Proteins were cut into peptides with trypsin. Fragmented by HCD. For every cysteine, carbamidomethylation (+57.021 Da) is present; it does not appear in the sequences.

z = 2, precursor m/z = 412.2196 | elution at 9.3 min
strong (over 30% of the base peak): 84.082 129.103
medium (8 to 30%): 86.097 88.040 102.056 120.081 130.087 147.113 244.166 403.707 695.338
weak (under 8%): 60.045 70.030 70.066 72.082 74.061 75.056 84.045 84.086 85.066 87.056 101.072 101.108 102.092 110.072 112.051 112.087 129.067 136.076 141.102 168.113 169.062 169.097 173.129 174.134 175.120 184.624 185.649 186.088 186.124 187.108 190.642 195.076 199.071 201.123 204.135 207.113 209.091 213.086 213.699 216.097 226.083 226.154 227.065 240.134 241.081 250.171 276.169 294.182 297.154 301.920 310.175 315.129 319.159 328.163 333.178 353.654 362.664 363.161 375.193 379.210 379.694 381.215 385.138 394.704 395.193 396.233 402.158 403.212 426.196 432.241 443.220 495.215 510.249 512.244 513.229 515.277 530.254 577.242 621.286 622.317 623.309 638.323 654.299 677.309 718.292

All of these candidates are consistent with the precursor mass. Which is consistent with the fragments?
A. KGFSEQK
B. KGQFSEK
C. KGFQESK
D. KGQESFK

D

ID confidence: very strong, 99%
Annotated peaks:
* 84.082 = imm K-NH3
* 129.103 = y1-H2O
* 147.113 = y1
* 130.087 = y1-NH3
* 695.338 = y6
* 403.707 = precursor-NH3++
* 120.081 = imm F
* 102.056 = imm E
* 84.045 = imm E-H2O
* 381.215 = y3
* 294.182 = y2
* 101.108 = a1
* 186.124 = b2
* 101.072 = imm Q
* 169.097 = b2-NH3
* 510.249 = y4
* 297.154 = b3-NH3
* 60.045 = imm S
* 638.323 = y5
* 513.229 = b5-NH3
* 621.286 = y5-NH3
* 443.220 = b4
* 315.129 = internal-GQE
* 276.169 = y2-H2O
* 403.212 = precursor-H2O++
* 512.244 = b5-H2O
* 426.196 = b4-NH3
* 168.113 = b2-H2O
* 530.254 = b5